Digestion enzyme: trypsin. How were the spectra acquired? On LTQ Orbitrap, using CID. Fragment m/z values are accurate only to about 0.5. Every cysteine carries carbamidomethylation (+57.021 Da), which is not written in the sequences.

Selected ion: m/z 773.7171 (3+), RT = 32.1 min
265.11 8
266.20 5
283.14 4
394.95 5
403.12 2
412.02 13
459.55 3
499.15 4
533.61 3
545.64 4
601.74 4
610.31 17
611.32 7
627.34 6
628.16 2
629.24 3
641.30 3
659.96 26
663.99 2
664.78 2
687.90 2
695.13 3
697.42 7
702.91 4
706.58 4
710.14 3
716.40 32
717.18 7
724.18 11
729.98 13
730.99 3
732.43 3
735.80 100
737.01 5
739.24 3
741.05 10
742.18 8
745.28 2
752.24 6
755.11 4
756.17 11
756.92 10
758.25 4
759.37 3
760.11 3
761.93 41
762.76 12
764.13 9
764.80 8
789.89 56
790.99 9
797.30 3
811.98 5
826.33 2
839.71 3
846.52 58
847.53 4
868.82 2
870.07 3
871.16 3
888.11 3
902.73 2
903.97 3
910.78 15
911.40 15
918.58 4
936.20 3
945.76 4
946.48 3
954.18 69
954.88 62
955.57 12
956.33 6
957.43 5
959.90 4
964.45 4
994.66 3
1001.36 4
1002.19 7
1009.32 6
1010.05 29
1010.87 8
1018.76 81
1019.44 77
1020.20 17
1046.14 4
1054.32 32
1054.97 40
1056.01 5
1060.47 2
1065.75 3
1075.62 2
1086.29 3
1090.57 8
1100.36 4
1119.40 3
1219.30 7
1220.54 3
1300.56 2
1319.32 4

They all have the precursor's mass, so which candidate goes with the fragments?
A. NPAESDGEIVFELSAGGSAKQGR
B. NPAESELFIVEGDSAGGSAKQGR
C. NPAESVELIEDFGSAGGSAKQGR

NPAESELFIVEGDSAGGSAKQGR, labeled B.

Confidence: firm
Fragment annotation:
mz,ion
918.58,y10
1090.57,y12
659.96,y14^2
716.40,y15^2
789.89,y16^2
846.52,y17^2
910.78,y18^2
954.18,y19^2
1018.76,y20^2
1054.97,y21^2
283.14,b3
412.02,b4
499.15,b5
1001.36,b9
1010.05,y20-18^2
265.11,b3-18
724.18,b7-17
610.31,y13^2 or b6-18
735.80,y22^3 or b14-18^2